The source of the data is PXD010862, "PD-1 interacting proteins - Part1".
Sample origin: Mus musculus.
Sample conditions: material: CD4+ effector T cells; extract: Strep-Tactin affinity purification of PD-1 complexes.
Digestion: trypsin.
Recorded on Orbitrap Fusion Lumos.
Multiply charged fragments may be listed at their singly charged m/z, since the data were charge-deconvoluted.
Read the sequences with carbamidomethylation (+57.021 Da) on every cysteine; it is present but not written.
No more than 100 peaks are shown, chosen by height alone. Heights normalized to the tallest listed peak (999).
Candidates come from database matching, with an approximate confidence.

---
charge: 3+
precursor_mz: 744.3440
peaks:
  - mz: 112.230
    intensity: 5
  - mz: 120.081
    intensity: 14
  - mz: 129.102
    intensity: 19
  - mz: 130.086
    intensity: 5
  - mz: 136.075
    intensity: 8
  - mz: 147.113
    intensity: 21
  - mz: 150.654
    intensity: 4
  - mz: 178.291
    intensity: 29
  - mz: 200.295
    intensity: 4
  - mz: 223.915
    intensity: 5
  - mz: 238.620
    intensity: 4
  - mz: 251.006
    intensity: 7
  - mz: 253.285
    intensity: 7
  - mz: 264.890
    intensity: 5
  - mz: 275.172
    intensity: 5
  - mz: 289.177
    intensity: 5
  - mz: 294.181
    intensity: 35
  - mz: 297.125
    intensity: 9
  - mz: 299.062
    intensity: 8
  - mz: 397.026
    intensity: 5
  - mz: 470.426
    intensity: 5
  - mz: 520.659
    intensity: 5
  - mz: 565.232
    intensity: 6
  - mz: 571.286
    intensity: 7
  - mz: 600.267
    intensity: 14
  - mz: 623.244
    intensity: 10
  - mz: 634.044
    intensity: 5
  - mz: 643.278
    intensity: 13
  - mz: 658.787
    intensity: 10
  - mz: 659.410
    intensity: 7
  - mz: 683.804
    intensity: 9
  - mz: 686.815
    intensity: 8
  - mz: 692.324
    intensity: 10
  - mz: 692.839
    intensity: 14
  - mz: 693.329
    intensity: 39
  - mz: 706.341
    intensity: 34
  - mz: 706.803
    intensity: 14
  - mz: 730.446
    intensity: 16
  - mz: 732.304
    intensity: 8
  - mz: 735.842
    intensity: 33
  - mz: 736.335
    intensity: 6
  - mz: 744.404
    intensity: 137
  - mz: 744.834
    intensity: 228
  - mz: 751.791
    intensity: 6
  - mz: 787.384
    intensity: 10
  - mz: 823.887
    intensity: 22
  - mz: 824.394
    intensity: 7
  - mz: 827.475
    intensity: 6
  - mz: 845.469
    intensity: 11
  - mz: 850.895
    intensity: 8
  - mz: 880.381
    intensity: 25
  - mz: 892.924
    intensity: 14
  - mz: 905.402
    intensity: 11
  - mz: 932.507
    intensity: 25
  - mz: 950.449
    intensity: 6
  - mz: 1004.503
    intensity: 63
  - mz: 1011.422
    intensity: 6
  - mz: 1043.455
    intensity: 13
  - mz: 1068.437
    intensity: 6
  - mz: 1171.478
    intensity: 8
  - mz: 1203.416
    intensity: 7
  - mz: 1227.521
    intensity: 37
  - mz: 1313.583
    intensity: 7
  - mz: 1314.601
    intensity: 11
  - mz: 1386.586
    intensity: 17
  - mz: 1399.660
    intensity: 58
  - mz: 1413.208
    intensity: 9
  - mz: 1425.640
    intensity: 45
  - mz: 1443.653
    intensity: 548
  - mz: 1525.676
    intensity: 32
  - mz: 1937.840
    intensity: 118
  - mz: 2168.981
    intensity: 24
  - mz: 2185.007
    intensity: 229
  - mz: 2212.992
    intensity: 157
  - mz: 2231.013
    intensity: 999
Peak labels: y1 147.113 | y2 294.181 | y6 706.341 | y10 1004.503 | y11(2+) 571.286 | y13(2+) 692.839 | y15(2+) 823.887 | b6 732.304 | b10 1227.521 | b13(2+) 706.803 | b14 1525.676 | b18 1937.840 | y1-18 129.102 | y1-17 130.086 | p 2231.013 | F immonium 120.081 | y15(2+) isotope 824.394
Candidate: AS(fo)FNHFDKDHGGALGPEEFK (very low, 30%); alternatively (fo)-ASFNHFDKDHGGALGPEEFK (very low, 10%)
The doubt is over which residue is modified.
Precursor neutral mass: 2230.010 Da